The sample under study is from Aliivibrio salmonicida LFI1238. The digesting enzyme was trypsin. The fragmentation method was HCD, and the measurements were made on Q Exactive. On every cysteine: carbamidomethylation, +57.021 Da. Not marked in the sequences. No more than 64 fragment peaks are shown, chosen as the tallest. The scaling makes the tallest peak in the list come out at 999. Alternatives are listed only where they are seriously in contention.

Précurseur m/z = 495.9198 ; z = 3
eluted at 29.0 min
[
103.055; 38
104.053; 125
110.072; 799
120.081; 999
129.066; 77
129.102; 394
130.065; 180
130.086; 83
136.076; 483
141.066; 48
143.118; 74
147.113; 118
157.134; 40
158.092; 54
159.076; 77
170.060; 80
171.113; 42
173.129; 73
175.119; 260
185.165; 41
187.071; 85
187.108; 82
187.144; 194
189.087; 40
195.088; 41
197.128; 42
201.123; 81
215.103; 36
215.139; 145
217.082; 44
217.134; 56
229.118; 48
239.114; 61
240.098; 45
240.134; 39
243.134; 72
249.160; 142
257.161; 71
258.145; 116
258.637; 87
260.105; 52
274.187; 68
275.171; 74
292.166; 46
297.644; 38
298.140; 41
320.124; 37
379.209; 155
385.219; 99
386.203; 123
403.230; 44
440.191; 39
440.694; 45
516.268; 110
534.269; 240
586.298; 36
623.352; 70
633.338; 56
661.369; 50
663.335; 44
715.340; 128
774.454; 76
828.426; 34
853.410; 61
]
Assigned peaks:
120.081: immonium F
136.076: immonium Y
129.102: y1-H2O
534.269: y4
104.053: immonium M
386.203: y3-NH3
147.113: y1
258.145: y2-NH3
385.219: y3-H2O
130.086: y1-NH3
275.171: y2
257.161: y2-H2O
853.410: b7
633.338: y5
292.166: b2
403.230: y3
320.124: internal FGD
Peptide call: YKLEFGDVMQQK (prob. 99%)
PTMs: none
Chemical formula: C67H104N16O20S
Calculated mass: 1484.7334 Da
Matched intensity: 43%
Cleavages seen: 6 of 11
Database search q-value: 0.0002